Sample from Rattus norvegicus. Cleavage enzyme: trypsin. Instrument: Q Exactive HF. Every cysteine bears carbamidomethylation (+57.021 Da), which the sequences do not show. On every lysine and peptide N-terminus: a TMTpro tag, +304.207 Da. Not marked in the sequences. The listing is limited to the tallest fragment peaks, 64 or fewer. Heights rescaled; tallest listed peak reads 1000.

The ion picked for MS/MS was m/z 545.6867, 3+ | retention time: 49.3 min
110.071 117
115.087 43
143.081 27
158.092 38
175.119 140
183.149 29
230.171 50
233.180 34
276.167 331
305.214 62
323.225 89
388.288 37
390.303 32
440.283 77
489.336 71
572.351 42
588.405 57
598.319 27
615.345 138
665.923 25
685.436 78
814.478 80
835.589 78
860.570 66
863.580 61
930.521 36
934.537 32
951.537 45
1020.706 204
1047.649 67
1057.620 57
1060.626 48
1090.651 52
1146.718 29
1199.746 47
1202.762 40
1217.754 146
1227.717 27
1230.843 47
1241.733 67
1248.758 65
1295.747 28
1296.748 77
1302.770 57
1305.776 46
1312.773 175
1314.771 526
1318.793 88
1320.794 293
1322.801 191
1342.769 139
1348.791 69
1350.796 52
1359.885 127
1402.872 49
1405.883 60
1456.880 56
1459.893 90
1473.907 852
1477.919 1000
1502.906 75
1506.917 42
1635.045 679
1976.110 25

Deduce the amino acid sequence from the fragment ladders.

Since the precursor at m/z 545.6867 has charge 3+, its neutral mass is 1634.038 Da.

y ladder from the C-terminus, baseline water + proton = 19.018:
y1 175.119: +156.101 = R
y2 276.167: +101.048 = T
y ion 615.345: +339.178 = residues not identified by this step
y ion 1047.649: +432.304 = K(+304.21)
y ion 1146.718: +99.069 = V
y ion 1217.754: +71.036 = A
The gap from the last y ion to the whole peptide (MH+) is 417.29, which corresponds to L/I with the terminal +304.21

b series, N-terminal end first, starting from the mass of a proton (1.007):
b2 489.336: +488.329 = possibly A + L/I, after taking off the terminal +304.21 (order not shown)
b3 588.405: +99.069 = V
b4 1020.706: +432.301 = K(+304.21)
b6 1230.843: +210.137 = possibly L/I + P (order not shown)
b7 1359.885: +129.042 = E
Between the last b ion and the whole peptide (MH+ - H2O): 257.15 = possibly R + T (order not shown)

What the steps support is LAVK[210.137 Da]ETR; they leave the rest open. Any L could be I.

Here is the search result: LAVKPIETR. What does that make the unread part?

- PI: calculated 210.137, observed 210.137
Its calculated mass is 1634.038 Da, and the precursor gives 1634.038.

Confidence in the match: 0.99
Fragment ions: parent+ (1635.045) | y2+ (276.167) | b4+ (1020.706) | y8+ (1217.754) | y1+ (175.119) | y5+ (615.345) | b7+ (1359.885) | b2+ (489.336) | y6+ (1047.649) | cleaved tag (305.214) | b3+ (588.405) | y8-H2O+ (1199.746) | b6+ (1230.843) | y1-NH3+ (158.092) | a1+ (390.303) | y7+ (1146.718) | y5-NH3+ (598.319)